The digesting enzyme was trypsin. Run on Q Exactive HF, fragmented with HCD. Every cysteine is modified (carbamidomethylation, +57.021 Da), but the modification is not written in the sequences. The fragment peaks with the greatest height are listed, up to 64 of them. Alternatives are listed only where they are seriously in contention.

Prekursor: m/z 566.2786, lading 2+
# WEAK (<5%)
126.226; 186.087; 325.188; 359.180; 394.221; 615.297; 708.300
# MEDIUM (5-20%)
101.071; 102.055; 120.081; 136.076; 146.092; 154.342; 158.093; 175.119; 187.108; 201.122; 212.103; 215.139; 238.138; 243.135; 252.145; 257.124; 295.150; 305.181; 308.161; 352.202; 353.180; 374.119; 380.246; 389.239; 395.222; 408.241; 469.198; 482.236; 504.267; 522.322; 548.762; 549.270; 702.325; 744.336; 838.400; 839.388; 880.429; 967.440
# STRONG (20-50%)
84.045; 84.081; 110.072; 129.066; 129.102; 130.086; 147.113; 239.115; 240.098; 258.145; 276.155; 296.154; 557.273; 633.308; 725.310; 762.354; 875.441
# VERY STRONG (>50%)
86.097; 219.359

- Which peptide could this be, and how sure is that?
  1) QQIEEDLEK	0.99

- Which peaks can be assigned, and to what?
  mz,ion
84.045,imm(E-H2O)
84.081,imm(K-NH3)
86.097,imm(L/I)
101.071,a1
102.055,imm(E)
129.102,y1-H2O
130.086,y1-NH3
147.113,y1
215.139,internal IE-CO
239.115,b2-H2O
240.098,b2-NH3
243.135,internal IE
257.124,b2
258.145,y2-H2O
276.155,y2
352.202,b3-H2O
353.180,b3-NH3
374.119,internal EED
389.239,y3
504.267,y4
557.273,precursor-H2O++
615.297,y5-H2O
633.308,y5
725.310,b6-H2O
744.336,y6-H2O
762.354,y6
838.400,b7-H2O
875.441,y7
967.440,b8-H2O

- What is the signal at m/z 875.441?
  m/z 875.441, ion y7, the last 7 residues (IEEDLEK), charge 1+.

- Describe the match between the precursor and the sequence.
  Calculated m/z: 566.2800; error: -2.5 ppm.

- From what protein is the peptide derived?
  Tropomyosin-2 (Tm2, P09491), residues 93 to 101.

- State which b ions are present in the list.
  b2.